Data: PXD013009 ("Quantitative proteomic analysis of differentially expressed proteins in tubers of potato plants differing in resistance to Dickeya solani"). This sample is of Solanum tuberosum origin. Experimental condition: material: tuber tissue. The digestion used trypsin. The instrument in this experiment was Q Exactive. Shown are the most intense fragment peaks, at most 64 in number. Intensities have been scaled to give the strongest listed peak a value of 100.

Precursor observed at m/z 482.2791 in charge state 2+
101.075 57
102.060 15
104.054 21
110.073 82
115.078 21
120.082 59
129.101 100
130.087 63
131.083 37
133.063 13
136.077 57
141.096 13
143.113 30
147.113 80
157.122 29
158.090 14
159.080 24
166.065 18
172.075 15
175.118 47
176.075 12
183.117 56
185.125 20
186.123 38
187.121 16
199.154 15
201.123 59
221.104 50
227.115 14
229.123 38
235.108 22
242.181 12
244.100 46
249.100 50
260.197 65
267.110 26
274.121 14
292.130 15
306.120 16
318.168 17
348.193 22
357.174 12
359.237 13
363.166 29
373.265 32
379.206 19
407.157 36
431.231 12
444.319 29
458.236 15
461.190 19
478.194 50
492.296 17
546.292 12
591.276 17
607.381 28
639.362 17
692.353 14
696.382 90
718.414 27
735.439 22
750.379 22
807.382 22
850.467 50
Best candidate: LDQYAILK
Probability: 0.99
Bonds covered: 7 of 7
Protein's organism: Solanum tuberosum
Observed mass: 962.544 Da
Peak annotations:
101.075 57 ?
102.060 15 ?
104.054 21 ?
110.073 82 ?
115.078 21 ?
120.082 59 ?
129.101 100 y1-H2O
130.087 63 y1-NH3
131.083 37 ?
133.063 13 ?
136.077 57 imm. Y
141.096 13 ?
143.113 30 ?
147.113 80 y1
157.122 29 ?
158.090 14 ?
159.080 24 ?
166.065 18 ?
172.075 15 ?
175.118 47 ?
176.075 12 ?
183.117 56 ?
185.125 20 ?
186.123 38 ?
187.121 16 ?
199.154 15 ?
201.123 59 a2
221.104 50 ?
227.115 14 ?
229.123 38 ?
235.108 22 ?
242.181 12 ?
244.100 46 ?
249.100 50 ?
260.197 65 y2
267.110 26 ?
274.121 14 ?
292.130 15 ?
306.120 16 ?
318.168 17 ?
348.193 22 internal YAI
357.174 12 b3
359.237 13 ?
363.166 29 internal QYA
373.265 32 ?
379.206 19 ?
407.157 36 internal DQY
431.231 12 ?
444.319 29 y4
458.236 15 ?
461.190 19 ?
478.194 50 internal DQYA
492.296 17 ?
546.292 12 ?
591.276 17 b5
607.381 28 y5
639.362 17 ?
692.353 14 ?
696.382 90 ?
718.414 27 y6-NH3
735.439 22 y6
750.379 22 ?
807.382 22 ?
850.467 50 y7
Likely co-fragmented peptide: EHGFLGFR, 2+, precursor 481.75. Ions: y1 = 175.118 | b2 = 267.110 | y3 = 379.206 | y4 = 492.296 | y5 = 639.362 | y6 = 696.382